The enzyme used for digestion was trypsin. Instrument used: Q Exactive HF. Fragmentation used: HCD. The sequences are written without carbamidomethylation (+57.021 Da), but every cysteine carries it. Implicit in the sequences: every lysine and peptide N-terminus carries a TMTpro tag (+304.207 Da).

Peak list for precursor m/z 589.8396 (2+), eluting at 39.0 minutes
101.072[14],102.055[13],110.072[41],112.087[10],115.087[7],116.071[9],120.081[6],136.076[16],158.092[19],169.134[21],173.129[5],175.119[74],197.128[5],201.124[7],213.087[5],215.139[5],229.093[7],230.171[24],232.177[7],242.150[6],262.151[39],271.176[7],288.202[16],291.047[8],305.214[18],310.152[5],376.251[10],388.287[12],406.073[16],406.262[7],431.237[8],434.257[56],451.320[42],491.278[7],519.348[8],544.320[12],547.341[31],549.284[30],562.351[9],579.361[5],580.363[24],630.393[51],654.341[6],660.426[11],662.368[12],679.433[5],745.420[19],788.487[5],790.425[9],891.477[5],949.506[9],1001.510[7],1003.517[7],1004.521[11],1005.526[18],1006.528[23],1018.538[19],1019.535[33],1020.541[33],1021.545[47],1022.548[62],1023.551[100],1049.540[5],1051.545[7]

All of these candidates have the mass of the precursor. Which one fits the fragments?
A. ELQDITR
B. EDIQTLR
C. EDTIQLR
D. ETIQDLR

B; EDIQTLR. Count the b and y ions that match: 5 for A, 9 for B, 7 for C and 5 for D.

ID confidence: 0.95
Annotated peaks:
175.119,y1 +R
288.202,y2 +L
630.393,y5 +IQT
745.420,y6 +D
434.257,b1 +E
549.284,b2 +D
662.368,b3 +I
790.425,b4 +Q
891.477,b5 +T
158.092,y1-NH3
271.176,y2-NH3
406.262,a1
101.072,immonium Q
102.055,immonium E
112.087,immonium R-NH3
305.214,intact tag